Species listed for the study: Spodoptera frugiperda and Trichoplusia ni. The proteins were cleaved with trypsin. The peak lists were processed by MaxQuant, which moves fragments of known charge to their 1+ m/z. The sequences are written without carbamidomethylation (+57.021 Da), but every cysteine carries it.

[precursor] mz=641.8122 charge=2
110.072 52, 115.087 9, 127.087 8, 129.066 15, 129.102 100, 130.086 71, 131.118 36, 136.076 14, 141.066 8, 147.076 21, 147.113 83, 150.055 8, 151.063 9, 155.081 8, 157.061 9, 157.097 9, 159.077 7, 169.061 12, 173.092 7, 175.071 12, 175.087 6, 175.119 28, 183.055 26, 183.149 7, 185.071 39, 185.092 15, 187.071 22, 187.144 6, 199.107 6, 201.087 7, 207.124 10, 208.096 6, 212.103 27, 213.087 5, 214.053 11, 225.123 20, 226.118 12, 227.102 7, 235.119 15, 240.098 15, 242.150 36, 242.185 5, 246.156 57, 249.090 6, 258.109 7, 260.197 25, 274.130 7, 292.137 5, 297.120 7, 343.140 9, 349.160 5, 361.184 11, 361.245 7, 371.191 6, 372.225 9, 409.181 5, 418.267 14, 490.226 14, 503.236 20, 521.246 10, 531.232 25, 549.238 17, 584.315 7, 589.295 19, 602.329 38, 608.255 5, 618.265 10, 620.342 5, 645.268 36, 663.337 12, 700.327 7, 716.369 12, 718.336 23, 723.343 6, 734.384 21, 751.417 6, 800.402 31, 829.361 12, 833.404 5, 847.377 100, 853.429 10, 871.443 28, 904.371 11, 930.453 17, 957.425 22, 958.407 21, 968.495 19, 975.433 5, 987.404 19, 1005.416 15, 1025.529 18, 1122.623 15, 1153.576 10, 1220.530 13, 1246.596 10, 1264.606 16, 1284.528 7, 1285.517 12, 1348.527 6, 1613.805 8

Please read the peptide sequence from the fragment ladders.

Neutral mass 1281.610 Da (precursor m/z 641.8122, 2+).

y ions: C-terminus first, starting mass water plus a proton (19.018):
y1 147.113: +128.095 = K
y2 260.197: +113.084 = L/I
y3 361.245: +101.048 = T
y4 418.267: +57.022 = G
y(n) 620.342: +202.075 = possibly A + M, or D + S
y(n) 734.384: +114.042 = N
y(n) 871.443: +137.059 = H
y(n) 968.495: +97.052 = P
y(n) 1153.576: +185.081 = possibly A + N, or G + Q
The last y ion falls 129.04 short of MH+, which corresponds to E

b series read N-terminus first; origin at a proton (1.007):
b(n) 187.071: +186.064 = possibly W, or A + D, or E + G
b(n) 258.109: +71.038 = A
b(n) 549.238: +291.129 = possibly Q + Y

b 187.071 plus y 1153.576 differs from the neutral mass plus two protons by 57.02 = G
b 258.109 plus y 968.495 differs from the neutral mass plus two protons by 57.02 = G

Sequence with mass gaps: EGAGPHN<gap 202.075>GTLK. I and L are not distinguished.

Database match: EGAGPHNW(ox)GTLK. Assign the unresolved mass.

W(ox) accounts for the 202.075 gap (calc. 202.074).
Total: 1281.610 Da calculated, 1281.610 Da from the precursor.

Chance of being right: 0.90
Explained peaks:
  110.072 H immonium
  129.102 y1-H2O
  130.086 y1-NH3
  147.113 y1
  159.077 a2
  169.061 b2-H2O
  187.071 b2
  226.118 int. AGP
  240.098 b3-H2O
  242.185 y2-H2O
  258.109 b3
  260.197 y2
  297.120 b4-H2O
  349.160 int. PHN
  361.245 y3
  418.267 y4
  521.246 a6
  531.232 b6-H2O
  549.238 b6
  602.329 y5-H2O
  608.255 int. PHNW(ox)G
  620.342 y5
  716.369 y6-H2O
  734.384 y6
  853.429 y7-H2O
  871.443 y7
  904.371 b9-H2O
  968.495 y8
  1005.416 b10-H2O
  1153.576 y11